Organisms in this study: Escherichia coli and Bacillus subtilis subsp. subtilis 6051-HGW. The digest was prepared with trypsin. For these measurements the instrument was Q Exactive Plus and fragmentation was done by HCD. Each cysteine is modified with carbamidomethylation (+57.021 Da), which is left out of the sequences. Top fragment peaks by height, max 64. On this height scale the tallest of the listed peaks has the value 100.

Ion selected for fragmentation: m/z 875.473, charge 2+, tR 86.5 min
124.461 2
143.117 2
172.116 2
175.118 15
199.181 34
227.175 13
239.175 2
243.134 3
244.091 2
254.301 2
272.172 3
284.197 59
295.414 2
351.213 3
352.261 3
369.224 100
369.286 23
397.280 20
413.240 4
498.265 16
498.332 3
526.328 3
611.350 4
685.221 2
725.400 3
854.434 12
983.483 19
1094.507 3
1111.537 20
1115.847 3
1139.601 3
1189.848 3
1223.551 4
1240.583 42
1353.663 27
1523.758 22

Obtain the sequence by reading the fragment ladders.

The precursor's neutral mass is 1748.931 Da, given m/z 875.473 and charge 2+.

y fragments, read from the C-terminus, starting with one water and one proton (19.018):
y1 175.118: +156.100 = R
y2 272.172: +97.054 = P
y3 369.224: +97.052 = P
y4 498.265: +129.041 = E
y5 611.350: +113.085 = L/I
y6 725.400: +114.050 = N
y7 854.434: +129.034 = E
y8 983.483: +129.049 = E
y9 1111.537: +128.054 = Q
y10 1240.583: +129.046 = E
y11 1353.663: +113.080 = L/I
y13 1523.758: +170.095 = a gap that may be A + V, or G + L/I (this step gives no order)
Remainder from the last y ion to MH+: 226.18 = a mass that would fit L/I + L/I

The b ladder begins at 1.007 (a proton) and is read from the N-terminus:
b2 227.175: +226.168 = a mass that would fit L/I + L/I
b3 284.197: +57.022 = G
b4 397.280: +113.083 = L/I
b ion 1139.601: +742.321 = residues left unassigned

What the steps support is [gap 226.168]GLLEQEENLEPPR; they leave the rest open. Any L could be I.

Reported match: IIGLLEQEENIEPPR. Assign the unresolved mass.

II accounts for the 226.168 gap (calc. 226.168).
Whole peptide: calculated 1748.931 Da, measured 1748.931.

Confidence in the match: high, 99%
Explained peaks:
y(1)	175.118
a(2)	199.181
b(2)	227.175
LE internal	243.134
EN internal	244.091
y(2)	272.172
b(3)	284.197
y(3)-H2O	351.213
y(3)	369.224
a(4)	369.286
b(4)	397.280
GLLE internal	413.240
y(4)	498.265
y(5)	611.350
y(6)	725.400
y(7)	854.434
y(8)	983.483
y(9)-NH3	1094.507
y(9)	1111.537
b(10)	1139.601
y(10)-NH3	1223.551
y(10)	1240.583
y(11)	1353.663
y(13)	1523.758